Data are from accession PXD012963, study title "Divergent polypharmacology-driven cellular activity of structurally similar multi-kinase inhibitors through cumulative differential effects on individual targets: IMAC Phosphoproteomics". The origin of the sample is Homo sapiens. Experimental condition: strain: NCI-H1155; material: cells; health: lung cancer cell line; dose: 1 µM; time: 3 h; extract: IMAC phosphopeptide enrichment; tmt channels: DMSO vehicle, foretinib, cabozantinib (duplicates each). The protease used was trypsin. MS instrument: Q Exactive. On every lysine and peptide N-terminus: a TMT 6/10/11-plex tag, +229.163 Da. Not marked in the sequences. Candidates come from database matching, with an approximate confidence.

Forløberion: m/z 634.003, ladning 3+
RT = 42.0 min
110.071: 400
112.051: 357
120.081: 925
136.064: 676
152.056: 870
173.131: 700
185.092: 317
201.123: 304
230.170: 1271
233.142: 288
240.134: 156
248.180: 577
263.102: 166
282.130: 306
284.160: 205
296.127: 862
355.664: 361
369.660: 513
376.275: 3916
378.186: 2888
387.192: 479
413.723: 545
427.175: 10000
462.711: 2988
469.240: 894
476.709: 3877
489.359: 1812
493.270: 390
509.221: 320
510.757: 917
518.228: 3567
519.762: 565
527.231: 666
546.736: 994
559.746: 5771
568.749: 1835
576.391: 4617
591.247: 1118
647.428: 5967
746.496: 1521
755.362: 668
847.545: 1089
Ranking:
1. S[Phospho]GHFDVTTVASIK (firm, 99%)
Modifications: phosphorylation on S1 | Calculated monoisotopic mass: 1898.9909 Da | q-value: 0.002 | From protein: Disks large homolog 5 (DLG5, Q8TDM6) | Position in protein: 1795-1807 | Measured neutral mass: 1898.987 Da
Ion assignments:
y1: 376.28
y2: 489.36
y3: 576.39
y4: 647.43
y5: 746.50
y6: 847.55
b3: 591.25
b3 2+: 296.13
b4 2+: 369.66
b5 2+: 427.18
b6 2+: 476.71
b7 2+: 527.23
b3-H3PO4: 493.27
b5-H3PO4: 755.36
b5-H3PO4 2+: 378.19
b7-H2O 2+: 518.23
b8-H2O 2+: 568.75
int VT: 201.12
int FD: 263.10
immonium H: 110.07
immonium F: 120.08
intact tag: 230.17